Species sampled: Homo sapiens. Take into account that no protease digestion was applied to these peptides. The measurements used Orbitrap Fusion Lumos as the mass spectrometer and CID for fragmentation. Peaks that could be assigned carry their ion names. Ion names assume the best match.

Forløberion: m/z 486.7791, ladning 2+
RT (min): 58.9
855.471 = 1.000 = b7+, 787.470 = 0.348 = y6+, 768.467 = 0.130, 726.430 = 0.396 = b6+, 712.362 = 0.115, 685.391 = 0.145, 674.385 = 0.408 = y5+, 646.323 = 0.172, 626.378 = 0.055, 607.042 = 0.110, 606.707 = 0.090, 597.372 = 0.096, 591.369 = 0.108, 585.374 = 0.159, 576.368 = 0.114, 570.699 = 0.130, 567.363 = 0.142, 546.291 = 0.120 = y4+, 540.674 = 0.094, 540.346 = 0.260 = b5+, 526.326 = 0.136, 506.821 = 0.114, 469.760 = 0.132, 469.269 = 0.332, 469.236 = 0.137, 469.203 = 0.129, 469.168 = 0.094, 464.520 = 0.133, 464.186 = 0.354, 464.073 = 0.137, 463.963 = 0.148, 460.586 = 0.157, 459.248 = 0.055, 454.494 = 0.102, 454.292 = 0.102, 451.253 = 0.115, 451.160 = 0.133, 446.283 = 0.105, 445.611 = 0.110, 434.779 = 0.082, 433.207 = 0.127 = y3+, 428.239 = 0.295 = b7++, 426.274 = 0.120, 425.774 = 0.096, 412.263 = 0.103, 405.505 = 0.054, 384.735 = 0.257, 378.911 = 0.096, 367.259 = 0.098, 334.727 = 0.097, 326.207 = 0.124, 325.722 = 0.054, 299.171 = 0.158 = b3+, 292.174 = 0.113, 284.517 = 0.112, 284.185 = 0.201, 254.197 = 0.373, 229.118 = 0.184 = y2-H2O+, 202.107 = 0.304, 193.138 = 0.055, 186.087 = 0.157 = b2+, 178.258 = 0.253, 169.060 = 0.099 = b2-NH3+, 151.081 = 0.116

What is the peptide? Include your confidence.
GQIKIWEV - high

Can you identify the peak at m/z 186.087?
The m/z 186.087 peak is b2+, meaning the first 2 residues (GQ), charge 1+.

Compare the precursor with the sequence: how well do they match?
m/z (calc) = 486.7793; error = -0.4 ppm.

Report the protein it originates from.
WD repeat and SOCS box-containing protein 2 (WSB2, Q9NYS7), residues 133 to 140.